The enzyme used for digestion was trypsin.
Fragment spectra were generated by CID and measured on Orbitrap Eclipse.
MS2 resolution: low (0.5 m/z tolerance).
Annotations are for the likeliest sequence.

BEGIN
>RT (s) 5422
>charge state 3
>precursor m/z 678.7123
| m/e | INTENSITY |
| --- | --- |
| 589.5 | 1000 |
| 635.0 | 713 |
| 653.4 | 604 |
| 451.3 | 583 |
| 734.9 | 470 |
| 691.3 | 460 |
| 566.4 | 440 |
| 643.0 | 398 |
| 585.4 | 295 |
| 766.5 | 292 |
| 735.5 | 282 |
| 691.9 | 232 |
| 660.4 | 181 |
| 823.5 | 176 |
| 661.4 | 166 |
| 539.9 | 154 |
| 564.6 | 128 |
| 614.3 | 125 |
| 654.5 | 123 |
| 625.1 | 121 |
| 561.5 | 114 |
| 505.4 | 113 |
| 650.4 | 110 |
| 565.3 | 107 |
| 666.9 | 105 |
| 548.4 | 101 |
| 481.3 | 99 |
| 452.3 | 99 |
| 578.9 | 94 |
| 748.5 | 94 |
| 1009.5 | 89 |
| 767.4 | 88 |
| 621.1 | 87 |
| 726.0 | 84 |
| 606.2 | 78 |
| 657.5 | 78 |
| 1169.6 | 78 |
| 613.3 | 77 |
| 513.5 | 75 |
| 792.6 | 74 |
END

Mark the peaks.
y1 = 451.3, y2 = 566.4, y3 = 653.4, y4 = 766.5, y6++ = 513.5, y7++ = 606.2, b4 = 823.5, b5 = 1009.5, b5++ = 505.4, b6 = 1169.6, b6++ = 585.4, b7++ = 635.0, b8++ = 691.3, b9++ = 734.9, b10++ = 792.6, y2-H2O = 548.4, y4-H2O = 748.5, b9-H2O++ = 726.0, y1 M+1 = 452.3, y3 M+1 = 654.5, y4 M+1 = 767.4

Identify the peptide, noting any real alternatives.
(tmtpro)-YILEWC(cam)VLSDK(tmtpro), probability 99%